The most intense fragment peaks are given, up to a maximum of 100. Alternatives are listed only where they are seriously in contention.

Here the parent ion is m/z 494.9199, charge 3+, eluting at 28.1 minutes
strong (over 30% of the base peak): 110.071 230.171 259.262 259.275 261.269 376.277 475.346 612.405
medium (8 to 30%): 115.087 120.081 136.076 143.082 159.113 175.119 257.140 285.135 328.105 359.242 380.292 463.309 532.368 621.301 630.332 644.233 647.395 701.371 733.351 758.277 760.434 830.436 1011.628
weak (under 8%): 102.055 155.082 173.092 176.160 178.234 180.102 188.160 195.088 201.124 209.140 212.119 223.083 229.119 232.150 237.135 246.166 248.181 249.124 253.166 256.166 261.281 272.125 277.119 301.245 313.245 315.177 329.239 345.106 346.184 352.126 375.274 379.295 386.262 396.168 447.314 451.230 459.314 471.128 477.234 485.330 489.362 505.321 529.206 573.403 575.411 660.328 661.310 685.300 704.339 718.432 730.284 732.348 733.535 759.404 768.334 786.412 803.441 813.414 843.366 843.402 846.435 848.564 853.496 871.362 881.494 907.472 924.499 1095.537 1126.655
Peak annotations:
| m/z | ion |
|---|---|
| 376.277 | y1 |
| 475.346 | y2 |
| 612.405 | y3 |
| 285.135 | b2 |
| 529.206 | b4 |
| 644.233 | b5 |
| 758.277 | b6 |
| 871.362 | b7 |
| 396.168 | b3-H2O |
| 257.140 | a2 |
| 730.284 | a6 |
| 843.366 | a7 |
| 345.106 | internal DDN |
| 102.055 | imm(E) |
| 110.071 | imm(H) |
| 120.081 | imm(F) |
| 230.171 | intact tag |
Sequences that fit: {"HFEDDNIHVK[TMT6plex]": "99%"}
Modifications: a TMT 6/10/11-plex tag on K10
Molecular formula: C63[13C]4H100N17[15N]O20
Calculated mass: 1481.7466 Da
Precursor error: -5.9 ppm
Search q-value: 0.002
Protein: Uncharacterized protein YkgA (ykgA, O34497)
Organism: Bacillus subtilis
Order not fixed by the main ion series: H1-F2, E3-D4

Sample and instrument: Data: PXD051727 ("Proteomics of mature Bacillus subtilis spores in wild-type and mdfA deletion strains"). The sample was obtained from Bacillus subtilis PY79. Sample details: strain: PY79; material: mature spores; extract: high pH reversed-phase peptide fraction; fraction: 1. Proteolytic enzyme: trypsin. The peptides were measured on Orbitrap Fusion.